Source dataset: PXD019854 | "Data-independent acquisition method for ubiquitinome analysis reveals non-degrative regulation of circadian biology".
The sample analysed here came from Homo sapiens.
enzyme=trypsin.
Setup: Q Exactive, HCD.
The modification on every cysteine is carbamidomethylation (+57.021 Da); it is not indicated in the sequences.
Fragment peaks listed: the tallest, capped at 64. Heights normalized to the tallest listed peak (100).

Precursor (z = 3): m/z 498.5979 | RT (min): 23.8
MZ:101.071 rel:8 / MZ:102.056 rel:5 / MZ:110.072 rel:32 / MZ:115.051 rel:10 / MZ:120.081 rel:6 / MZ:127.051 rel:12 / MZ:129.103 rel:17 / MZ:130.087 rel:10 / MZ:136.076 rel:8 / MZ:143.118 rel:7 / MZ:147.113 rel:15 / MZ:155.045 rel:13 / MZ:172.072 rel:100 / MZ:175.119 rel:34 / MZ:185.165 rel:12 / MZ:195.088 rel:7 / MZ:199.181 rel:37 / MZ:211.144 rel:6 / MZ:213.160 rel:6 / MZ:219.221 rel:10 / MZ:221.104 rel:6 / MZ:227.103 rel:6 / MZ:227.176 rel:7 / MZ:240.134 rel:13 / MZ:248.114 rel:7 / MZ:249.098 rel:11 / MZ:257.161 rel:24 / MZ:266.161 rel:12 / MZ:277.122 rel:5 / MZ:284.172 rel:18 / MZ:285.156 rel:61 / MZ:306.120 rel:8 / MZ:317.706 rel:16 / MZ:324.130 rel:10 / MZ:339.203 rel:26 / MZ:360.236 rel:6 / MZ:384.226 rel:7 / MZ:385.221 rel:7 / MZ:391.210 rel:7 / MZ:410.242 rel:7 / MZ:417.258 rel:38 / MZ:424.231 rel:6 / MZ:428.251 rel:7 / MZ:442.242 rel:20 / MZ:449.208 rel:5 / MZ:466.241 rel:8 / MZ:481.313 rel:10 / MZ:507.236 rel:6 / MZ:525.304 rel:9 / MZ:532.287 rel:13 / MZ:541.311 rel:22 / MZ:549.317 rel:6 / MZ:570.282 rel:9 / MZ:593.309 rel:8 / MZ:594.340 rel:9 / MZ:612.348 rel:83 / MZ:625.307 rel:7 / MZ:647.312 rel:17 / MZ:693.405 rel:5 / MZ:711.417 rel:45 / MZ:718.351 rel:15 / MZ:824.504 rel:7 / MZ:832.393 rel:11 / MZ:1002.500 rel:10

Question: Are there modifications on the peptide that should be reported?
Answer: Yes (a diglycine remnant of ubiquitin on K11).

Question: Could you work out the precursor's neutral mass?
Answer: Neutral mass = 3 × (m/z − 1.00728) = 1492.772 Da.

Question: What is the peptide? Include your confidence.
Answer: LLQHGINADDK[GG]R (confidence 99%)

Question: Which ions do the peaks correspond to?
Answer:
internal-GIN	285.16
y2	417.26
a2	199.18
y1	175.12
immonium H	110.07
y4	647.31
y5	718.35
y3	532.29
y6	832.39
y8	1002.50
y9^2	570.28
immonium Q	101.07
y10-H2O^2	625.31
b2	227.18
b5	549.32